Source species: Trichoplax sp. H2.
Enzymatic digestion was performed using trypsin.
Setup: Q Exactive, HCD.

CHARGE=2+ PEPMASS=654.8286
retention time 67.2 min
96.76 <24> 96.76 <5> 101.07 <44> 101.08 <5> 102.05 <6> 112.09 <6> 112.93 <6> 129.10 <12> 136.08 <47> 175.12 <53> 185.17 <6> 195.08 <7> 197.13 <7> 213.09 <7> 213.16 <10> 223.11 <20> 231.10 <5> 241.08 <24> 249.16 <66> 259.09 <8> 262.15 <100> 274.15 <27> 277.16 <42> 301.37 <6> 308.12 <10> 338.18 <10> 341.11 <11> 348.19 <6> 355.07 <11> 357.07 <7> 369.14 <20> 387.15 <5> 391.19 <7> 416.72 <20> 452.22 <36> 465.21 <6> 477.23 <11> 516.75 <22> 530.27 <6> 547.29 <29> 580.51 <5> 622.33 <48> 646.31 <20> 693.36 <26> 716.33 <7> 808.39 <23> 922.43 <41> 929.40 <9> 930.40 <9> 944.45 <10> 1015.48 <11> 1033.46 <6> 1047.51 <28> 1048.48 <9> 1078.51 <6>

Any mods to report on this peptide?
No reportable modification.

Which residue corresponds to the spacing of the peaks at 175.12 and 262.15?
Observed difference: 87.03. Matching residue: serine (S). Residue mass: 87.03.

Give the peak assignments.
mz,ion
175.12,y1 +R
262.15,y2 +S
391.19,y3 +E
547.29,y4 +R
416.72,y7 2+ +VAD
516.75,y9 2+ +AE
277.16,b2 +YL
348.19,b3 +A
477.23,b4 +E
1047.51,b9
530.27,y4-NH3
716.33,y6-NH3
944.45,y8-NH3
1015.48,y9-NH3
249.16,a2
646.31,prec-NH3 2+
102.05,imm(E)
112.09,imm(R-NH3)
136.08,imm(Y)

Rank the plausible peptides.
YLAEVADRESR
Confidence: firm, 99%
Also possible: none close
Likely interfering peptide: EEQNDAGINYR/2 at m/z 654.80, with y2 338.18, y3 452.22, y5 622.33, y6 693.36, y7 808.39, y8 922.43